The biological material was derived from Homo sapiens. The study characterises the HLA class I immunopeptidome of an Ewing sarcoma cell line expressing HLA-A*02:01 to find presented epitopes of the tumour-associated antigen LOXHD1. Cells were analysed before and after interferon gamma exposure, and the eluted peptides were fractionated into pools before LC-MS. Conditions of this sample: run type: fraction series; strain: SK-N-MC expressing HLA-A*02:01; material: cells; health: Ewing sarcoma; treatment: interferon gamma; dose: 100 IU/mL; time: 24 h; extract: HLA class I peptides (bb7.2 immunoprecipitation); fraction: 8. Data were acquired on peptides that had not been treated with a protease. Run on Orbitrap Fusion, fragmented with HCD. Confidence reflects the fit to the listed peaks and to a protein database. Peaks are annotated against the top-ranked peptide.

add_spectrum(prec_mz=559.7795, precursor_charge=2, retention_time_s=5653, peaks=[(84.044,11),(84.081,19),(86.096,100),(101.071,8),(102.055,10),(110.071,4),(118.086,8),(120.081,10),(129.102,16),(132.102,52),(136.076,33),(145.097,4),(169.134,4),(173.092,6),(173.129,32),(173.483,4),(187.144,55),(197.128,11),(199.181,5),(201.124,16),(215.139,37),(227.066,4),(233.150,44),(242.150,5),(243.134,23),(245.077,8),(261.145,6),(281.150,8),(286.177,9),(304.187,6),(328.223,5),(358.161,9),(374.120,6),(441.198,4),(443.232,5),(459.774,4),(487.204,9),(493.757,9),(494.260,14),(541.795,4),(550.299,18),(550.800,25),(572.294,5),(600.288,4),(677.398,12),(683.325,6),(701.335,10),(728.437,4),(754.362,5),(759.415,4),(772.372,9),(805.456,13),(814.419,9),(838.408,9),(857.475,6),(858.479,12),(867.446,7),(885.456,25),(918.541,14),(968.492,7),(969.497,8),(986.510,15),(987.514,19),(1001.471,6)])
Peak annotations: 118.09 y1 +V; 281.15 y2 +Y; 494.26 y4 +VN; 201.12 b2 +SL; 838.41 b8; 1001.47 b9 +Y; 173.13 a2; 86.10 Imm-L/I; 120.08 Imm-F; 136.08 Imm-Y
Interpretation: SLGYGFVNYV (90%)
Modifications: none; Calculated mass: 1117.5444 Da; Share of listed intensity explained: 27%
Further peaks fit a co-eluting peptide: TLIEDEIATI/2 at m/z 559.30, with 132.10 y1; 215.14 b2; 233.15 y2; 304.19 y3; 328.22 b3; 572.29 b5; 701.34 b6; 814.42 b7; 885.46 b8; 986.51 b9